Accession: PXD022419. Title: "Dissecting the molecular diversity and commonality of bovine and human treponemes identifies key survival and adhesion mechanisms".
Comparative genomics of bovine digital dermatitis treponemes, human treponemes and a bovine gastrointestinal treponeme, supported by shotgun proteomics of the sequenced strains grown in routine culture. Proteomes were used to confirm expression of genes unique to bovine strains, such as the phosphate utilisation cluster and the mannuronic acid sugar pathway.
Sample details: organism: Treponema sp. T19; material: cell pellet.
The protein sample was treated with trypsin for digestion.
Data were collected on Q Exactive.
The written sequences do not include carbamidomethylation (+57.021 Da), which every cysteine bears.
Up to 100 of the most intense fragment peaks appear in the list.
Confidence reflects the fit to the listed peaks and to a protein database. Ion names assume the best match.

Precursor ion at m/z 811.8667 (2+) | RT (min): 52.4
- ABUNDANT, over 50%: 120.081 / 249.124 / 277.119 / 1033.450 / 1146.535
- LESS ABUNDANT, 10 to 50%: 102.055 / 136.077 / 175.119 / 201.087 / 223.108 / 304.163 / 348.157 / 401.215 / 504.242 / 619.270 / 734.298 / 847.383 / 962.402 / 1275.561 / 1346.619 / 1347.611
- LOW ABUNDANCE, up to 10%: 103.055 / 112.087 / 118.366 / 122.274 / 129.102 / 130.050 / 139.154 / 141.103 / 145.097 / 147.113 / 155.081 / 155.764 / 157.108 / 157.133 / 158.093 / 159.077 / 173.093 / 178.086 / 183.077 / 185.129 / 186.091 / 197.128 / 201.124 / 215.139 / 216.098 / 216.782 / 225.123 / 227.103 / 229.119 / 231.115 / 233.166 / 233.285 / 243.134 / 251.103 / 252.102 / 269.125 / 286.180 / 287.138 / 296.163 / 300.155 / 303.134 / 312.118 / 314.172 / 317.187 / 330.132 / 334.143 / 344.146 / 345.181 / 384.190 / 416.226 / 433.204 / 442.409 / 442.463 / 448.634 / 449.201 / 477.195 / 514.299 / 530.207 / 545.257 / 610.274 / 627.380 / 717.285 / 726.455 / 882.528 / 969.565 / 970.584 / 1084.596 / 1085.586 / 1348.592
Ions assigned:
- 175.12: y(1) +R
- 304.16: y(2) +E
- 433.20: y(3) +E
- 504.24: y(4) +A
- 619.27: y(5) +D
- 734.30: y(6) +D
- 847.38: y(7) +I
- 962.40: y(8) +D
- 1033.45: y(9) +A
- 1146.54: y(10) +L
- 1275.56: y(11) +E
- 1346.62: y(12) +A
- 277.12: b(2) +FE
- 348.16: b(3) +A
- 477.20: b(4) +E
- 157.11: y(1)-H2O
- 158.09: y(1)-NH3
- 287.14: y(2)-NH3
- 249.12: a(2)
- 449.20: a(4)
- 157.13: internal LA-CO
- 173.09: internal EA-CO
- 183.08: internal EA-H2O
- 185.13: internal LA
- 201.09: internal EA
- 201.12: internal DI-CO
- 215.14: internal EL-CO
- 225.12: internal EL-H2O
- 229.12: internal DI
- 243.13: internal EL
- 296.16: internal AEL-H2O
- 300.16: internal LAD
- 312.12: internal EAE-H2O
- 314.17: internal AEL
- 330.13: internal EAE
- 344.15: internal DID
- 102.06: Imm-E
- 112.09: Imm-R-NH3
- 120.08: Imm-F
- 1347.61: y(12) iso1
Peptide: FEAELADIDDAEER
Match confidence: high
Modified residues: none; Molecular formula: C68H103N17O29; Monoisotopic mass: 1621.7108 Da; Mass error: +5.0 ppm; Bond coverage: 12 of 13; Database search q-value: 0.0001; Source protein: Ribosome-binding ATPase YchF (ychF, A0AA87NRC4); Protein positions: 244-257; Neutral mass: 1621.719 Da; Residues the ladder does not order: F1-E2